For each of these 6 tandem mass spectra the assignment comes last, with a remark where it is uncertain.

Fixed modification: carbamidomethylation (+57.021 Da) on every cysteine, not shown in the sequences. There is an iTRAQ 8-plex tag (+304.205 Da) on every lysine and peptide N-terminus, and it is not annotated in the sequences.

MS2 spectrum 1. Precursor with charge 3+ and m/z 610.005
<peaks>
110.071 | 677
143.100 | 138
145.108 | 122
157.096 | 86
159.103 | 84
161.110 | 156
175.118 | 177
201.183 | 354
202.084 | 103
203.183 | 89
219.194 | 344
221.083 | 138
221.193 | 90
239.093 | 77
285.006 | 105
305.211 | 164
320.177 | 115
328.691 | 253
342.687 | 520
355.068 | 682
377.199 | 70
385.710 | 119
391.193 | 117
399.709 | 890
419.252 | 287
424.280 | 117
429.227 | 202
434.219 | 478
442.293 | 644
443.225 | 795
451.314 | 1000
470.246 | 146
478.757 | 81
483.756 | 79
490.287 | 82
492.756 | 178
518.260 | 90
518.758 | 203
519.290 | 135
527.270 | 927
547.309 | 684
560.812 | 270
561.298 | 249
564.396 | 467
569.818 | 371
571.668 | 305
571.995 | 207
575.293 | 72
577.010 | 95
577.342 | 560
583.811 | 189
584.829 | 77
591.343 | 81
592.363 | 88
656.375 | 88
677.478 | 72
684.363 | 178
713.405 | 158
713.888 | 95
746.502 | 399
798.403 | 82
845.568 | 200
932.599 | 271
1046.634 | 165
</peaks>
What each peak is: y1 (451.314); b7-98(2+) (527.270); b4(2+) (399.709); b5(2+) (443.225); b2 (547.309); imm H (110.071); parent-98(3+) (577.342); b3(2+) (342.687); b5-18(2+) (434.219); y2 (564.396); y4-98 (746.502); b1 (419.252); y6-98 (932.599); y5-98 (845.568); b8-98(2+) (583.811); b3 (684.363); b6(2+) (492.756); y7-98 (1046.634); tag ion (305.211); b4-17(2+) (391.193); a3 (656.375); y8-98(2+) (592.363); b4 (798.403); b6-18(2+) (483.756); y3 (677.478)
Best match: NQHNSVS(+79.97)LIK, 0.99
Intensity explained: 58%
Source protein: Uncharacterized protein (PHATRDRAFT_23687, B7GCP8)
Organism: Phaeodactylum tricornutum

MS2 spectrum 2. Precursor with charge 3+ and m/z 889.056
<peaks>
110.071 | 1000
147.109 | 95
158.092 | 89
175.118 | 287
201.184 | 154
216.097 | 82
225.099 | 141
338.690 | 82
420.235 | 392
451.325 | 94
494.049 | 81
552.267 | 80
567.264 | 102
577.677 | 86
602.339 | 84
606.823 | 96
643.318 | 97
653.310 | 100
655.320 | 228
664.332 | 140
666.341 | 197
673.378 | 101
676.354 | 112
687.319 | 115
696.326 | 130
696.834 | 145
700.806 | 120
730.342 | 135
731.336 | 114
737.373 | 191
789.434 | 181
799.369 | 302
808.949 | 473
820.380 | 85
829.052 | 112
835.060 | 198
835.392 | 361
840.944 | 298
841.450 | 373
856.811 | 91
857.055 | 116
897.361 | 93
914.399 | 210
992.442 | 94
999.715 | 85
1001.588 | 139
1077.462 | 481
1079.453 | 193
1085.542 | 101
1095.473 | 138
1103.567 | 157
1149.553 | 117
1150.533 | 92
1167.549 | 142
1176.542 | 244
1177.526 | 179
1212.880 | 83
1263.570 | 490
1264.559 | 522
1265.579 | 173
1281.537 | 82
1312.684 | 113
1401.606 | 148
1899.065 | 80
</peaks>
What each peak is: imm H (110.071); y11-98 (1263.570); y9-98 (1077.462); b1 (420.235); y7-98 (799.369); y1 (175.118); y10-98 (1176.542); y8-98 (914.399); b3 (666.341); b4 (737.373); b10(2+) M+1 (696.834); b8 (1167.549); y6 (730.342); b10(2+) (696.326); y12-98(2+) (700.806); b8-18 (1149.553); b10-18(2+) (687.319); b2 (567.264); b4-64 (673.378); y5 (643.318); y7 (897.361); b8-17 (1150.533); y1-17 (158.092); b3-64 (602.339); internal TN (216.097)
Best match: DM(+15.99)VATNNTHSVYDS(+79.97)SSSFFR, 0.95
Intensity explained: 47%
Source protein: tRNA/rRNA methyltransferase SpoU type domain-containing protein (PTTT1_LOCUS19675, A0A8J9S434)
Organism: Phaeodactylum tricornutum

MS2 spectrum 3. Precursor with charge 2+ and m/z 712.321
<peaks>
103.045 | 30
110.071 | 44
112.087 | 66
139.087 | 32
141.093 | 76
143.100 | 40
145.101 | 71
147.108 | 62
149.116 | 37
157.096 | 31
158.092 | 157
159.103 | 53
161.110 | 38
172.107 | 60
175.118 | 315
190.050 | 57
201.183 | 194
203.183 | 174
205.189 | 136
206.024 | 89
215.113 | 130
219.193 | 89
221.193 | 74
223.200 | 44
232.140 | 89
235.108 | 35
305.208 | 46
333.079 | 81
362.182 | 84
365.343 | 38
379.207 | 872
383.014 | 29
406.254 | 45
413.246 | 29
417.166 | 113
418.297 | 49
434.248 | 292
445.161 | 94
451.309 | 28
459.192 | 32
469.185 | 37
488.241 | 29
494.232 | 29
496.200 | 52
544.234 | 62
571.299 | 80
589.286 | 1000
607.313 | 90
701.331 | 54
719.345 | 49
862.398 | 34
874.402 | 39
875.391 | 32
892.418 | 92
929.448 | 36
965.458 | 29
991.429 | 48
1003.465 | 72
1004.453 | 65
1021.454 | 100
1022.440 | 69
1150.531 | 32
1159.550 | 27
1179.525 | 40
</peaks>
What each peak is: y3 (379.207); y1 (175.118); b1 (434.248); y1-17 (158.092); y2-17 (215.113); y8-98 (892.418); y5 (607.313); y2 (232.140); y3-17 (362.182); imm R-17 (112.087); b4-98 (719.345); tag ion (305.208); a1 (406.254); y4 (494.232)
Best match: ESS(+79.97)EIDFGR, 0.55 / ES(+79.97)SEIDFGR, 0.45
Source protein: PDZ domain-containing protein (PHATRDRAFT_47575, B7G453)
Organism: Phaeodactylum tricornutum

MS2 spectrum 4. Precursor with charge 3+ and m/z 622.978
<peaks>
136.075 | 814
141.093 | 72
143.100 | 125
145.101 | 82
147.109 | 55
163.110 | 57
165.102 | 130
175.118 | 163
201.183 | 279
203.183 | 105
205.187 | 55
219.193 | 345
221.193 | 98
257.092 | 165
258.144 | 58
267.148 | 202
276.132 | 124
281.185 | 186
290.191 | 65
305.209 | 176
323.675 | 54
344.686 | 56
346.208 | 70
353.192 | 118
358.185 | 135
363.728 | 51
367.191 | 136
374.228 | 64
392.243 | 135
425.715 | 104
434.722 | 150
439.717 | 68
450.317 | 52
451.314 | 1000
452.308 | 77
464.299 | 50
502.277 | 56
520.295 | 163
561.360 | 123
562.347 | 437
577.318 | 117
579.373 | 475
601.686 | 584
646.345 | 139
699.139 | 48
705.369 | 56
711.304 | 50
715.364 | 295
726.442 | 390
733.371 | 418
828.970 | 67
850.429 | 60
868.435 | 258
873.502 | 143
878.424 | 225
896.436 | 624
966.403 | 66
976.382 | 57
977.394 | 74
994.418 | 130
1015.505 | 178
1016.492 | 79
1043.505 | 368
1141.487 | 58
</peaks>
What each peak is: y1 (451.314); imm Y (136.075); b6-98 (896.436); y2 (579.373); y2-17 (562.347); b5-98 (733.371); y3 (726.442); b7-98 (1043.505); tag ion (305.209); b2 (520.295); y4 (873.502); b4-98 (646.345); b1 (392.243); b6 (994.418); internal FQ (276.132); y2-18 (561.360); b3 (577.318); b6-17 (977.394); y2(2+) (290.191); b7 (1141.487); y3(2+) (363.728)
Best match: SQGS(+79.97)SYFFQK, 0.90 / SQGSS(+79.97)YFFQK, 0.05
Intensity explained: 53%
Source protein: KOW domain-containing protein (PHATRDRAFT_17846, B7FQQ4)
Organism: Phaeodactylum tricornutum

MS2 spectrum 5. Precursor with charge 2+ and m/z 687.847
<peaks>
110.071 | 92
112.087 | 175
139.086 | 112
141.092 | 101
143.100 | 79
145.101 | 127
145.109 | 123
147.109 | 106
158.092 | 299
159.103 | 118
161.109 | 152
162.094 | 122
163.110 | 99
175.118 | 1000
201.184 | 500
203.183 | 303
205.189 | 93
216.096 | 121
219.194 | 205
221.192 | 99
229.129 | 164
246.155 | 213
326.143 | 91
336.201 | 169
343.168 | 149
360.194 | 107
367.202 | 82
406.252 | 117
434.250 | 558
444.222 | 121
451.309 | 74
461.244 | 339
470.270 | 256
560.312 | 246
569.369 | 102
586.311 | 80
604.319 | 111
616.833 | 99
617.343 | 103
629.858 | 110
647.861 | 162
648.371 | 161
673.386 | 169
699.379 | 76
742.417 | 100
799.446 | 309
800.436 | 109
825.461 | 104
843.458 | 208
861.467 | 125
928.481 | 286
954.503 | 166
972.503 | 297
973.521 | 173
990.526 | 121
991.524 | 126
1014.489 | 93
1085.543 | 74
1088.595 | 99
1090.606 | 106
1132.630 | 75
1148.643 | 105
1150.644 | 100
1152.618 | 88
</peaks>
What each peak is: y1 (175.118); b1 (434.250); y4 (461.244); y1-17 (158.092); y5 (560.312); y2 (246.155); y8-98 (843.458); imm R-17 (112.087); y2-17 (229.129); y3-17 (343.168); y4-17 (444.222); b3-98 (604.319); y3 (360.194); y7-98 (742.417)
Best match: ETS(+79.97)LVTNAR, 0.95
Intensity explained: 35%
Source protein: Cation efflux protein transmembrane domain-containing protein (PHATRDRAFT_49057, B7G9C8)
Organism: Phaeodactylum tricornutum

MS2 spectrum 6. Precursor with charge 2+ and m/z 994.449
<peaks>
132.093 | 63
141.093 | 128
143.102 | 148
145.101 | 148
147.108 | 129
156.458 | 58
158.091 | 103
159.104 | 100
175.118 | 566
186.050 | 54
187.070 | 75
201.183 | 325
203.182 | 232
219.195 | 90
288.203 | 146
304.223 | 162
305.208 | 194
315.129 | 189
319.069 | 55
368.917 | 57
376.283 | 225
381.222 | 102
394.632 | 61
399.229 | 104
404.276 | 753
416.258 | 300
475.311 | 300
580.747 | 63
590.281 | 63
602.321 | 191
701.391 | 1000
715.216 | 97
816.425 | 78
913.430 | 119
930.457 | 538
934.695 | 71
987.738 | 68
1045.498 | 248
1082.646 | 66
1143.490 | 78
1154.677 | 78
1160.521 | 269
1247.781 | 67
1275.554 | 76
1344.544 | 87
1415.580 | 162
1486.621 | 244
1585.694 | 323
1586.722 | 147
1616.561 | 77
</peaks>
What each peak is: y6 (701.391); b1 (404.276); y1 (175.118); y8 (930.457); y3 (416.258); b2 (475.311); y10 (1160.521); y9 (1045.498); y14-98 (1486.621); a1 (376.283); y5 (602.321); internal GEQ (315.129); y13-98 (1415.580); y2 (288.203); y8-17 (913.430); y3-17 (399.229); y1-17 (158.091); y12-98 (1344.544); y10-17 (1143.490); y7 (816.425); y11 (1275.554); internal GE (187.070)
Best match: VAAS(+79.97)DDDNDVGEQIR, 0.99
Intensity explained: 64%
Source protein: Ribosome biogenesis protein WDR12 homolog (PTTT1_LOCUS27448, A0A8J9TP26)
Organism: Phaeodactylum tricornutum

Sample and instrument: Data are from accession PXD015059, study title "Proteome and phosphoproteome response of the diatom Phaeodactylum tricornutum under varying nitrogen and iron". The biological material was derived from Phaeodactylum tricornutum. Peptides were produced with trypsin as the protease. Data were collected on LTQ Orbitrap Velos.